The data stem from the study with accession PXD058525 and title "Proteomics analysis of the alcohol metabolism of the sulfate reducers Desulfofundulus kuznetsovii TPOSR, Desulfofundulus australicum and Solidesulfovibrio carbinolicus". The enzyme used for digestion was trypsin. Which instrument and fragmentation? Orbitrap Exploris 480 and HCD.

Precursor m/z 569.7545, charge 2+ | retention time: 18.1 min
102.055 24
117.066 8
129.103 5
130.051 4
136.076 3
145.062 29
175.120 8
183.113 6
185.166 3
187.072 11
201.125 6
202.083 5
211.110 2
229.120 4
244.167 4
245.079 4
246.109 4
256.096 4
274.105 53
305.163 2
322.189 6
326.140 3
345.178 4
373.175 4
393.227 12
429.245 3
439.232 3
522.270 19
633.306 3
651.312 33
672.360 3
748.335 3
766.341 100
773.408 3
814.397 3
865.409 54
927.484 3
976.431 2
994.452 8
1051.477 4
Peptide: SGEVDEEAFR
Estimated confidence: near certain, 99%
Modifications: none | Chemical formula: C47H71N13O20 | Bond coverage: 9 of 9 | From protein: 4-hydroxy-tetrahydrodipicolinate synthase (dapA, A0A4P6HPH8)
Peak labels: 766.341 y6; 865.409 y7; 274.105 b3; 651.312 y5; 145.062 b2; 102.055 E immonium; 522.270 y4; 393.227 y3; 187.072 GE internal; 994.452 y8; 117.066 a2; 175.120 y1; 322.189 y2; 201.125 EV-28 internal; 345.178 a4; 246.109 a3; 373.175 b4; 229.120 EV internal; 1051.477 y9; 245.079 DE internal; 256.096 b3-18; 633.306 y5-18; 748.335 y6-18; 211.110 EV-18 internal; 305.163 y2-17